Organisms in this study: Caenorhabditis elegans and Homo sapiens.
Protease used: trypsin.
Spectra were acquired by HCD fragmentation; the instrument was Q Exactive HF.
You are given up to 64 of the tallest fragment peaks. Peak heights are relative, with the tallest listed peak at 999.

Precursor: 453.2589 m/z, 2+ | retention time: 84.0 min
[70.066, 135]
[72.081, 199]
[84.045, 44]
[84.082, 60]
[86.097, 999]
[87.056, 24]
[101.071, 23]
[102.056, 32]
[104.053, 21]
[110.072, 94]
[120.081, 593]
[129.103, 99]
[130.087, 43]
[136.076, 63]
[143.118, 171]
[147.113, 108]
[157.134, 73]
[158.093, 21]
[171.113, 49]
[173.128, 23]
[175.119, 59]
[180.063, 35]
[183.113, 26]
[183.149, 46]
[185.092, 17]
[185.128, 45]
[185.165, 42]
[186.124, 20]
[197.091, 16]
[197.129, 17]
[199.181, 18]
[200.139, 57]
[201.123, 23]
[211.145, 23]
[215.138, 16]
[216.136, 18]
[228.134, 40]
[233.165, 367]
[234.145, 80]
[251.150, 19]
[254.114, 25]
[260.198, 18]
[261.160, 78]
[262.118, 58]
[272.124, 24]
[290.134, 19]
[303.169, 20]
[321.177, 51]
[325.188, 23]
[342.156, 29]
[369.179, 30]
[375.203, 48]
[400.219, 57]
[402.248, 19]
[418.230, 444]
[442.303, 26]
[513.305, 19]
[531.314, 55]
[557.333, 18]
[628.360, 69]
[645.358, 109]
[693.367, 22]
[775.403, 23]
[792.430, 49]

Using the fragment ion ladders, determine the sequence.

The precursor ion (m/z 453.2589, charge 2+) has a neutral mass of 904.503 Da.

Reading the y ions from the C-terminus, with water plus a proton (19.018) as the start:
y1 147.113: +128.095 = K
y2 234.145: +87.032 = S
y3 321.177: +87.032 = S
y4 418.230: +97.053 = P
y5 531.314: +113.084 = L/I
y6 645.358: +114.044 = N
y7 792.430: +147.072 = F
Last y ion to MH+: 113.08 = L/I

b series, N-terminal residue first, counted from a proton (1.007):
b2 261.160: +260.153 = a gap that fits F + L/I (order open)
b3 375.203: +114.043 = N

The match is the peptide LFNLPSSK. Its calculated mass is 904.502 Da. The steps do not tell L from I, so the letters chosen there are not shown by the ladders.

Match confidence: 99%
Fragment annotation:
147.11  y1
234.15  y2
321.18  y3
418.23  y4
531.31  y5
645.36  y6
792.43  y7
261.16  b2
375.20  b3
129.10  y1-H2O
130.09  y1-NH3
216.14  y2-H2O
303.17  y3-H2O
400.22  y4-H2O
513.31  y5-H2O
775.40  y7-NH3
233.17  a2
183.15  LP-CO internal
185.09  PS internal
200.14  NL-CO internal
211.15  LP internal
228.13  NL internal
254.11  PSS-H2O internal
262.12  FN internal
272.12  PSS internal
325.19  NLP internal
70.07  Imm-P
84.08  Imm-K-NH3
86.10  Imm-L/I
87.06  Imm-N
120.08  Imm-F